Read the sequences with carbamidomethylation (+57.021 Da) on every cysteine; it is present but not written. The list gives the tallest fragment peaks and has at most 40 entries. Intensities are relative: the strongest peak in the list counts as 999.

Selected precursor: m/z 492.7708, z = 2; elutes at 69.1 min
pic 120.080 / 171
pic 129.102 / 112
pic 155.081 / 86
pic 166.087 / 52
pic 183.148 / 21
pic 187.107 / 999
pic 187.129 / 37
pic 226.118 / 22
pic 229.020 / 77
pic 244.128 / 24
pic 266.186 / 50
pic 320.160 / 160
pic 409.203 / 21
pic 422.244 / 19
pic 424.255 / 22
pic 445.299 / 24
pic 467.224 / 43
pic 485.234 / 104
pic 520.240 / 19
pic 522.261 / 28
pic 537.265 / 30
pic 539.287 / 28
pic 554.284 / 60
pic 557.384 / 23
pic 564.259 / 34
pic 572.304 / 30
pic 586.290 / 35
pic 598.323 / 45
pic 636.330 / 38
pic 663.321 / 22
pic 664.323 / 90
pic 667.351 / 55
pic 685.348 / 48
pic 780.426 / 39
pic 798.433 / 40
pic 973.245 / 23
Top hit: (+42.01)-ADKQISLPA
Conf.: 99%
Mods: acetylation on the N-terminus
Matched intensity: 49%
Bond coverage: 4 of 8
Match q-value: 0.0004
Protein match: Mitochondrial glutamate carrier 1 (SLC25A22, Q9H936)
Organism: Homo sapiens
Precursor neutral mass: 983.527 Da
Stretches of unproven order: A1-Q4, P8-A9
Peak identities: 187.107 [y2]; 244.128 [DK internal]; 467.224 [b4-H2O]; 485.234 [b4]; 598.323 [b5]; 685.348 [b6]; 780.426 [b7-H2O]; 798.433 [b7]

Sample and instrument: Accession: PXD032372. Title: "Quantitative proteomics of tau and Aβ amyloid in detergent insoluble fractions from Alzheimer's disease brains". This one is from Homo sapiens. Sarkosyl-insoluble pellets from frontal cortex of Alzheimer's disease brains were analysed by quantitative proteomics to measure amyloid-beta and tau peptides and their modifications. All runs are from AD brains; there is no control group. The sample: material: frontal cortex; clinical group: Alzheimer's disease. The digesting enzyme was Lys-N. Mass spectrometer: Orbitrap Eclipse. Fragmentation method: HCD.